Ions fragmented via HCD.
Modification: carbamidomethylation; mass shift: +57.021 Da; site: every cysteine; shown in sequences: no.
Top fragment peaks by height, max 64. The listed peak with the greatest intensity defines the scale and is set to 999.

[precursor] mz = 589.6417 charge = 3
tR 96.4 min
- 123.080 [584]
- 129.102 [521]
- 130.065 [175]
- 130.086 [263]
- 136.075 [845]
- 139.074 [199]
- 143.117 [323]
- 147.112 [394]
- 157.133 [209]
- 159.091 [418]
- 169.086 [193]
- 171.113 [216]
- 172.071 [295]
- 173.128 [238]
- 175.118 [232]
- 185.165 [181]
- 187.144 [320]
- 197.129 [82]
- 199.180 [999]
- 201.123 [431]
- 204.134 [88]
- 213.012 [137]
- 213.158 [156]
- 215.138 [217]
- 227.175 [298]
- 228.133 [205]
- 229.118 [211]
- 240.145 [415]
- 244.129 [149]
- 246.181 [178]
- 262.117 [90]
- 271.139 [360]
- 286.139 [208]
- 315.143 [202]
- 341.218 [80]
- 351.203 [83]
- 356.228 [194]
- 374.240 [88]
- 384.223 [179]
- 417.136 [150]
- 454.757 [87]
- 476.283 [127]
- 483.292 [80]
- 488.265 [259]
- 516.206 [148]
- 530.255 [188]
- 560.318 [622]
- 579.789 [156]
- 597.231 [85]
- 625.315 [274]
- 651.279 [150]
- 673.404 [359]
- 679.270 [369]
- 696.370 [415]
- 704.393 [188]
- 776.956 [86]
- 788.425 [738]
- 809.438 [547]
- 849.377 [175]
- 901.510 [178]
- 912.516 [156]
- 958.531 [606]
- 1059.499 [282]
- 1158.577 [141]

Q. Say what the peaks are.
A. y1-H2O 129.102, y1-NH3 130.086, immonium Y 136.075, y1 147.112, immonium W 159.091, y2 246.181, internal GLD 286.139, y3-H2O 356.228, y3 374.240, y4 560.318, b5 597.231, y5 673.404, b6-NH3 679.270, y6 788.425, b8-NH3 849.377, y7 901.510, y8 958.531

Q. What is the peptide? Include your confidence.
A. YDNFGVLGLDLWQVK (99%)

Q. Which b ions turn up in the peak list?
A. b5.

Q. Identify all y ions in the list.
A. y1, y2, y3, y4, y5, y6, y7 and y8.